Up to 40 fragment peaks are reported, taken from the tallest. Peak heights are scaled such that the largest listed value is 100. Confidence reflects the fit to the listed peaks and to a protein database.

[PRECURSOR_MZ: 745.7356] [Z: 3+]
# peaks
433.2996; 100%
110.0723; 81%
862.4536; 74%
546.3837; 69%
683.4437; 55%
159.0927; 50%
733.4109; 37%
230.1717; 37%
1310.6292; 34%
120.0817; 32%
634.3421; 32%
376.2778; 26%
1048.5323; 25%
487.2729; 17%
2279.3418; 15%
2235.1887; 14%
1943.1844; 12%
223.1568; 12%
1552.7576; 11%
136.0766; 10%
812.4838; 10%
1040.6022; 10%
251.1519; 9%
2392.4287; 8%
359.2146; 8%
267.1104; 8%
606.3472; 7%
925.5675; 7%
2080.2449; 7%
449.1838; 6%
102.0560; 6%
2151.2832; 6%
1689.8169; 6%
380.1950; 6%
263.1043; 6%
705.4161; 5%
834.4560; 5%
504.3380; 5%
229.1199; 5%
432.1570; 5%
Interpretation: [TMT6plex]-EQFVEWFDLEHLGK[TMT6plex] 99%
Mods: a TMT 6/10/11-plex tag on the N-terminus and a TMT 6/10/11-plex tag on K14 | Formula: C100[13C]8H157N21[15N]2O28 | Error: +3.2 ppm | Protein match: Glutamate--tRNA ligase (gltX, Q0K926) | Protein's organism: Cupriavidus necator
Identified fragments: y1 = 376.28, y2 = 433.30, y3 = 546.38, y4 = 683.44, y5 = 812.48, y6 = 925.57, y7 = 1040.60, b1 = 359.21, b2 = 487.27, b3 = 634.34, b4 = 733.41, b5 = 862.45, b6 = 1048.53, b8 = 1310.63, b10 = 1552.76, b11 = 1689.82, a3 = 606.35, a4 = 705.42, a5 = 834.46, prec = 2235.19, int HL-CO = 223.16, int VE = 229.12, int HL = 251.15, int FD = 263.10, int EH = 267.11, int LEH = 380.20, int WFD = 449.18, immonium E = 102.06, immonium H = 110.07, immonium F = 120.08, immonium W = 159.09, whole tag = 230.17

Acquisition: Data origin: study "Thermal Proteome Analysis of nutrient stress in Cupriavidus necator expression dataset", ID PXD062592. Organism: Cupriavidus necator H16. Digestion was done with trypsin. Acquired on Q Exactive. Where isotope peaks gave a fragment's charge, it was converted to its singly charged m/z.